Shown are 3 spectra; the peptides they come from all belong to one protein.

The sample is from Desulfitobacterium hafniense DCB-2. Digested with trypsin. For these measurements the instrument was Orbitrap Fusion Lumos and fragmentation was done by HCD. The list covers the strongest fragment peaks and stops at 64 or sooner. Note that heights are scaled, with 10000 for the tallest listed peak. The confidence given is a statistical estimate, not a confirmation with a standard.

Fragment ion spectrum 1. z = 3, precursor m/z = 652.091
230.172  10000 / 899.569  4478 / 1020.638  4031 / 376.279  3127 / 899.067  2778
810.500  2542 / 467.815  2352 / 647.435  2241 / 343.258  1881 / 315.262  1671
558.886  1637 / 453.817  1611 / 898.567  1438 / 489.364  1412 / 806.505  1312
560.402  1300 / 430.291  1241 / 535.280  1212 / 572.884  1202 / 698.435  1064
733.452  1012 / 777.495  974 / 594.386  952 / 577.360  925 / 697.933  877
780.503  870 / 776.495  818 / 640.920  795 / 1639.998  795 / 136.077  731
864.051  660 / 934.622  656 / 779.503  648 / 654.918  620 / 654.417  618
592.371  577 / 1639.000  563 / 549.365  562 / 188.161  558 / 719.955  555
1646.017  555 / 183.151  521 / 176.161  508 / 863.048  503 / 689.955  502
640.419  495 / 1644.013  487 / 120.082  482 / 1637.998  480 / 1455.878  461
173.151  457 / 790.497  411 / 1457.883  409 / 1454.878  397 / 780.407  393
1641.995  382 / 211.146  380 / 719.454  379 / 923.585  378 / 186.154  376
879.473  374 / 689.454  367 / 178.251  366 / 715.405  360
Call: (+229.16)-ISFK(+229.16)PIYSAIK(+229.16), probability 99%
Ion assignments:
230.172  10000 [cleaved tag] / 899.569  4478 [unknown] / 1020.638  4031 [y7] / 376.279  3127 [y1] / 899.067  2778 [unknown]
810.500  2542 [y5] / 467.815  2352 [b4(2+)] / 647.435  2241 [y4] / 343.258  1881 [b1] / 315.262  1671 [a1]
558.886  1637 [unknown] / 453.817  1611 [unknown] / 898.567  1438 [unknown] / 489.364  1412 [y2] / 806.505  1312 [y10(2+)]
560.402  1300 [y3] / 430.291  1241 [b2] / 535.280  1212 [unknown] / 572.884  1202 [b6(2+)] / 698.435  1064 [b8(2+) iso1]
733.452  1012 [b9(2+)] / 777.495  974 [unknown] / 594.386  952 [unknown] / 577.360  925 [b3] / 697.933  877 [b8(2+)]
780.503  870 [unknown] / 776.495  818 [unknown] / 640.920  795 [unknown] / 1639.998  795 [unknown] / 136.077  731 [imm(Y)]
864.051  660 [unknown] / 934.622  656 [b4] / 779.503  648 [unknown] / 654.918  620 [b7(2+) iso1] / 654.417  618 [b7(2+)]
592.371  577 [internal SFK(+229.16)] / 1639.000  563 [unknown] / 549.365  562 [a3] / 188.161  558 [unknown] / 719.955  555 [unknown]
1646.017  555 [unknown] / 183.151  521 [internal PI-28] / 176.161  508 [unknown] / 863.048  503 [unknown] / 689.955  502 [y8(2+) iso1]
640.419  495 [unknown] / 1644.013  487 [unknown] / 120.082  482 [imm(F)] / 1637.998  480 [unknown] / 1455.878  461 [unknown]
173.151  457 [unknown] / 790.497  411 [unknown] / 1457.883  409 [unknown] / 1454.878  397 [unknown] / 780.407  393 [unknown]
1641.995  382 [unknown] / 211.146  380 [internal PI] / 719.454  379 [unknown] / 923.585  378 [y6] / 186.154  376 [unknown]
879.473  374 [unknown] / 689.454  367 [y8(2+)] / 178.251  366 [unknown] / 715.405  360 [unknown]

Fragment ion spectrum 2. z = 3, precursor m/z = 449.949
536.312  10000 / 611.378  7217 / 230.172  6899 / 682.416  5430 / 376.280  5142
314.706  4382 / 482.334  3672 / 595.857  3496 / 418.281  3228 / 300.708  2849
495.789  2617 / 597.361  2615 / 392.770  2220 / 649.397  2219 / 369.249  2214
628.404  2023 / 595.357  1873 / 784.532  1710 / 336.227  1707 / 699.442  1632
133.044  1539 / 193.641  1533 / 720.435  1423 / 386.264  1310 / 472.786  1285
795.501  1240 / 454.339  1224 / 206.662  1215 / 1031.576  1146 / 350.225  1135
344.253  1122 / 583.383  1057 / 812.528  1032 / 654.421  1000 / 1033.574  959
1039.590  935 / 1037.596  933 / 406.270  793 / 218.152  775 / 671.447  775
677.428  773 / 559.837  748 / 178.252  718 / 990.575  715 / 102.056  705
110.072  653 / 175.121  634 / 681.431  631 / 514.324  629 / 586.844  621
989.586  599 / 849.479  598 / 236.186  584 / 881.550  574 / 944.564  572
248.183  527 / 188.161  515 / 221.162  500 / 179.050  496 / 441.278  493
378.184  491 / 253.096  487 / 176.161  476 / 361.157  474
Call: (+229.16)-RIEALC(+57.02)K(+229.16), probability 99%
Ion assignments:
536.312  10000 [y2] / 611.378  7217 [b3-17] / 230.172  6899 [cleaved tag] / 682.416  5430 [b4-17] / 376.280  5142 [y1]
314.706  4382 [b3(2+)] / 482.334  3672 [b2-17] / 595.857  3496 [unknown] / 418.281  3228 [unknown] / 300.708  2849 [unknown]
495.789  2617 [unknown] / 597.361  2615 [unknown] / 392.770  2220 [unknown] / 649.397  2219 [y3] / 369.249  2214 [unknown]
628.404  2023 [b3] / 595.357  1873 [unknown] / 784.532  1710 [a5] / 336.227  1707 [unknown] / 699.442  1632 [b4]
133.044  1539 [imm(C(cam))] / 193.641  1533 [b1(2+)] / 720.435  1423 [y4] / 386.264  1310 [unknown] / 472.786  1285 [unknown]
795.501  1240 [b5-17] / 454.339  1224 [unknown] / 206.662  1215 [unknown] / 1031.576  1146 [unknown] / 350.225  1135 [b4(2+)]
344.253  1122 [unknown] / 583.383  1057 [unknown] / 812.528  1032 [b5] / 654.421  1000 [unknown] / 1033.574  959 [unknown]
1039.590  935 [unknown] / 1037.596  933 [unknown] / 406.270  793 [unknown] / 218.152  775 [unknown] / 671.447  775 [a4]
677.428  773 [unknown] / 559.837  748 [unknown] / 178.252  718 [unknown] / 990.575  715 [unknown] / 102.056  705 [imm(E)]
110.072  653 [unknown] / 175.121  634 [unknown] / 681.431  631 [b4-18] / 514.324  629 [unknown] / 586.844  621 [unknown]
989.586  599 [unknown] / 849.479  598 [y5] / 236.186  584 [unknown] / 881.550  574 [unknown] / 944.564  572 [unknown]
248.183  527 [unknown] / 188.161  515 [unknown] / 221.162  500 [unknown] / 179.050  496 [unknown] / 441.278  493 [unknown]
378.184  491 [unknown] / 253.096  487 [unknown] / 176.161  476 [unknown] / 361.157  474 [unknown]

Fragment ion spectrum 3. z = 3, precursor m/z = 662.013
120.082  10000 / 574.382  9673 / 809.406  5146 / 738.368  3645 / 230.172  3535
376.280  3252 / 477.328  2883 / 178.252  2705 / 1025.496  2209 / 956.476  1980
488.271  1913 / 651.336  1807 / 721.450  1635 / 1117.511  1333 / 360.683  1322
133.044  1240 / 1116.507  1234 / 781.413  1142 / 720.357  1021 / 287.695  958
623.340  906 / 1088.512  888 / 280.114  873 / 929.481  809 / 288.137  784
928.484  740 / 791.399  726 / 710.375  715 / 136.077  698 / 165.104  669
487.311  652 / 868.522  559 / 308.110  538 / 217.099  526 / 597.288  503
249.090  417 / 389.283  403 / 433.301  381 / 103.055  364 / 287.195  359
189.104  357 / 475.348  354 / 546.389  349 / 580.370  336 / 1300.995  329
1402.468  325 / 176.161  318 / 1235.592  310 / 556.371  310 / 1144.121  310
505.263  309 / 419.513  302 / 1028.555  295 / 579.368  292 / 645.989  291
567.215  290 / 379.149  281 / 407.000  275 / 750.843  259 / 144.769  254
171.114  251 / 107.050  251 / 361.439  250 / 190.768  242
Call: (+229.16)-GSNYSAFC(+57.02)FFPTK(+229.16), probability 99%
Ion assignments:
120.082  10000 [imm(F)] / 574.382  9673 [y3] / 809.406  5146 [b6] / 738.368  3645 [b5] / 230.172  3535 [cleaved tag]
376.280  3252 [y1] / 477.328  2883 [y2] / 178.252  2705 [unknown] / 1025.496  2209 [unknown] / 956.476  1980 [b7]
488.271  1913 [b3] / 651.336  1807 [b4] / 721.450  1635 [y4] / 1117.511  1333 [b8 iso1] / 360.683  1322 [unknown]
133.044  1240 [imm(C(cam))] / 1116.507  1234 [b8] / 781.413  1142 [a6] / 720.357  1021 [b5-18] / 287.695  958 [y3(2+)]
623.340  906 [a4] / 1088.512  888 [a8] / 280.114  873 [internal FC(+57.02)-28] / 929.481  809 [a7 iso1] / 288.137  784 [unknown]
928.484  740 [a7] / 791.399  726 [b6-18] / 710.375  715 [a5] / 136.077  698 [imm(Y)] / 165.104  669 [unknown]
487.311  652 [unknown] / 868.522  559 [y5] / 308.110  538 [internal FC(+57.02)] / 217.099  526 [unknown] / 597.288  503 [unknown]
249.090  417 [unknown] / 389.283  403 [unknown] / 433.301  381 [unknown] / 103.055  364 [unknown] / 287.195  359 [b1]
189.104  357 [unknown] / 475.348  354 [unknown] / 546.389  349 [unknown] / 580.370  336 [unknown] / 1300.995  329 [unknown]
1402.468  325 [unknown] / 176.161  318 [unknown] / 1235.592  310 [unknown] / 556.371  310 [y3-18] / 1144.121  310 [unknown]
505.263  309 [unknown] / 419.513  302 [unknown] / 1028.555  295 [y6] / 579.368  292 [unknown] / 645.989  291 [unknown]
567.215  290 [unknown] / 379.149  281 [internal AFC(+57.02)] / 407.000  275 [unknown] / 750.843  259 [unknown] / 144.769  254 [unknown]
171.114  251 [unknown] / 107.050  251 [unknown] / 361.439  250 [unknown] / 190.768  242 [unknown]

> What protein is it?
Superfamily I DNA/RNA helicase (Dhaf_0634, B8FV53).